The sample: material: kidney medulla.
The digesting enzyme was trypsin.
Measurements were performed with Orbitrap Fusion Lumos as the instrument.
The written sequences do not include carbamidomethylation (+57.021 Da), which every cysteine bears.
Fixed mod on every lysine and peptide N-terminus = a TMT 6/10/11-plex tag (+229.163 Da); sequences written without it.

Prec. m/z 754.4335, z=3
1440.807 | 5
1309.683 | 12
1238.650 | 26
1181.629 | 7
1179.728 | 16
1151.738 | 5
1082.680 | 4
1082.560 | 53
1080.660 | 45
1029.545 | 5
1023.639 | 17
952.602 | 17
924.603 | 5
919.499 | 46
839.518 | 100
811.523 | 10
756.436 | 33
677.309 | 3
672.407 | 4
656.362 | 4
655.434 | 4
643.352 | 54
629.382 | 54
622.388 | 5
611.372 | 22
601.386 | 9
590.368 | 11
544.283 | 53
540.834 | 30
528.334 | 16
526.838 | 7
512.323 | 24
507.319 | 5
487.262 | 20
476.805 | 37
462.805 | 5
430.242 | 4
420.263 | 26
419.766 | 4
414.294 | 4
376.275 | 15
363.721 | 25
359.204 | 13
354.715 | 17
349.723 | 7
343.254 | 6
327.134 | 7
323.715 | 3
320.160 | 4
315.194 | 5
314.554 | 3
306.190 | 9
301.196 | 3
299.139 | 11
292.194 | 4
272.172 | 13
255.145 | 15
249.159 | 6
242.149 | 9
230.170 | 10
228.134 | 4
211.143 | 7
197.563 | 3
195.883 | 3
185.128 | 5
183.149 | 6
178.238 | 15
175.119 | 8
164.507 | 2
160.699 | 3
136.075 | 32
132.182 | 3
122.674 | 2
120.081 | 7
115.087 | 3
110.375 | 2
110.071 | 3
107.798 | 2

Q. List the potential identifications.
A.
* LANTPLIAGVYYIVGGASPR	0.99

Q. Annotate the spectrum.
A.
136.08,imm Y
175.12,y1
183.15,internal-PL-CO
185.13,internal-IA
211.14,internal-PL
228.13,internal-AGV
230.17,intact tag
242.15,internal-IAG
255.15,y2-NH3
272.17,y2
299.14,internal-YY-CO
320.16,internal-GVY
327.13,internal-YY
343.25,b1
359.20,y3
414.29,b2
430.24,y4
487.26,y5
528.33,b3
544.28,y6
601.39,a4
611.37,b4-H2O
629.38,b4
643.35,y7
756.44,y8
811.52,a6
839.52,b6
919.50,y9
924.60,a7
952.60,b7
1023.64,b8
1080.66,b9
1082.56,y10
1151.74,a10
1179.73,b10
1181.63,y11
1238.65,y12
1309.68,y13

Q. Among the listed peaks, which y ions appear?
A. y1, y2, y3, y4, y5, y6, y7, y8, y9, y10, y11, y12 and y13.

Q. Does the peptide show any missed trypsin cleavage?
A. No missed cleavages.

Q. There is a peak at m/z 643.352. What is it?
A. It is y7 at m/z 643.352: the last 7 residues (VGGASPR), charge 1+.